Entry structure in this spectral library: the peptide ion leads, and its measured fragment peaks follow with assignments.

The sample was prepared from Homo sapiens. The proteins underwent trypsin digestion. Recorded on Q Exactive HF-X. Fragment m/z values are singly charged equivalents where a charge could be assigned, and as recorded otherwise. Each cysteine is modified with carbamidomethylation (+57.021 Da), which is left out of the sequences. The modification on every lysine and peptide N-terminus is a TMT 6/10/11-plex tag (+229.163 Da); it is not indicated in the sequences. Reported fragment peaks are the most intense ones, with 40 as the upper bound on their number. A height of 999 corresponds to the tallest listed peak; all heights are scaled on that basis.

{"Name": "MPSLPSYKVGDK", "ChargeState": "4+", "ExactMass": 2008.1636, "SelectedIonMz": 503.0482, "mz_values": [136.076, 157.097, 167.082, 173.150, 175.119, 185.092, 188.160, 214.536, 230.171, 273.213, 333.216, 361.211, 376.276, 386.261, 458.264, 491.304, 499.291, 517.301, 521.330, 527.286, 545.296, 548.325, 608.362, 630.386, 640.371, 647.394, 658.381, 705.415, 776.490, 848.485, 1004.653, 1005.616, 1100.630, 1167.716, 1194.676, 1197.684, 1254.749, 1264.733, 1334.793, 1351.802], "intensity_values": [185, 190, 82, 54, 56, 171, 45, 60, 999, 71, 237, 830, 449, 88, 93, 122, 76, 264, 62, 470, 983, 550, 183, 327, 50, 197, 320, 346, 45, 43, 243, 326, 91, 301, 104, 67, 609, 190, 58, 518], "label": ["immonium Y", "VG internal", "PS-18 internal", "", "", "PS internal", "", "", "intact tag", "", "a1", "b1", "y1", "", "b2", "y2", "", "a3", "YK internal", "b3-18", "b3", "y3", "SYK internal", "a4", "b4-18", "y4", "b4", "PSYK internal", "", "", "y5", "", "", "y6", "", "", "y7", "", "", "y8"]}
ID confidence: 0.99

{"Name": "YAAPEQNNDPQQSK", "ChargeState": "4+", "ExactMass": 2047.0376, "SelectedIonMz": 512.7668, "mz_values": [101.071, 102.055, 110.072, 115.087, 120.081, 136.076, 175.120, 199.108, 226.119, 227.103, 230.171, 313.246, 365.240, 376.277, 386.261, 393.235, 436.277, 463.309, 464.272, 473.330, 507.315, 516.336, 535.310, 573.358, 574.341, 591.369, 699.427, 702.401, 711.365, 761.406, 799.454, 816.481, 1153.739, 1250.792, 1473.837, 1537.003, 1891.111, 1986.211, 2048.236, 2049.103], "intensity_values": [166, 58, 234, 137, 63, 97, 186, 62, 166, 119, 906, 71, 71, 395, 118, 236, 102, 447, 611, 146, 126, 120, 999, 86, 118, 271, 70, 88, 84, 123, 63, 157, 119, 344, 137, 114, 193, 64, 176, 79], "label": ["immonium Q", "immonium E", "", "", "", "immonium Y", "", "PE-28 internal", "PQ internal", "PE internal", "intact tag", "", "a1", "y1", "", "b1", "a2", "y2", "b2", "", "a3", "", "b3", "y3-18", "y3-17", "y3", "", "y4-17", "", "b5", "y5-17", "y5", "", "", "", "", "", "", "", ""]}
ID confidence: 0.99

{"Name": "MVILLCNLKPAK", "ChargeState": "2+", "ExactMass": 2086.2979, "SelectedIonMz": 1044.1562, "mz_values": [173.150, 175.119, 188.160, 230.171, 248.181, 313.245, 331.144, 333.217, 361.212, 376.277, 423.236, 432.285, 444.229, 460.280, 544.367, 573.365, 686.449, 745.425, 799.536, 858.510, 901.626, 959.565, 971.593, 1014.712, 1073.609, 1084.680, 1128.754, 1157.591, 1186.693, 1288.784, 1386.823, 1401.868, 1514.953, 1543.950, 1628.036, 1727.107, 1930.188, 1933.197, 2070.287, 2087.313], "intensity_values": [49, 129, 44, 999, 51, 66, 43, 143, 487, 216, 38, 118, 53, 593, 759, 553, 460, 59, 182, 70, 209, 74, 73, 48, 111, 48, 66, 65, 88, 187, 72, 146, 245, 305, 94, 60, 169, 83, 88, 665], "label": ["", "", "", "intact tag", "", "", "", "a1", "b1", "y1", "", "a2", "", "b2", "y3", "b3", "b4", "CNLK internal", "b5", "", "y4", "b6", "", "y5", "b7", "", "y6", "", "b8", "y7", "", "y8", "y9", "b9", "y10", "y11", "", "", "", "precursor"]}
ID confidence: 0.99

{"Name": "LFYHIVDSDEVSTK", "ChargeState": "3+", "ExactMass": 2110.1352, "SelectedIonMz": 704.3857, "mz_values": [110.071, 120.081, 136.076, 158.093, 173.150, 175.119, 185.165, 229.167, 230.171, 248.181, 276.167, 315.260, 343.255, 376.276, 477.324, 487.308, 490.324, 564.357, 600.393, 625.393, 653.388, 663.426, 713.478, 746.457, 762.452, 790.447, 792.467, 875.536, 903.531, 907.496, 994.527, 1002.599, 1067.540, 1109.555, 1117.627, 1208.624, 1252.659, 1254.667, 1319.687, 1408.784], "intensity_values": [999, 55, 132, 31, 29, 89, 30, 43, 440, 32, 141, 78, 147, 200, 137, 29, 296, 354, 54, 107, 794, 111, 52, 40, 241, 883, 66, 50, 132, 29, 49, 34, 57, 55, 84, 42, 83, 66, 83, 296], "label": ["immonium H", "immonium F", "immonium Y", "", "", "", "", "", "intact tag", "", "", "a1", "b1", "y1", "y2", "", "b2", "y3", "", "a3", "b3", "y4", "", "", "a4", "b4", "y5", "a5", "b5", "y6", "y7", "b6", "", "y8", "b7", "y9", "", "", "b9", ""]}
ID confidence: 0.99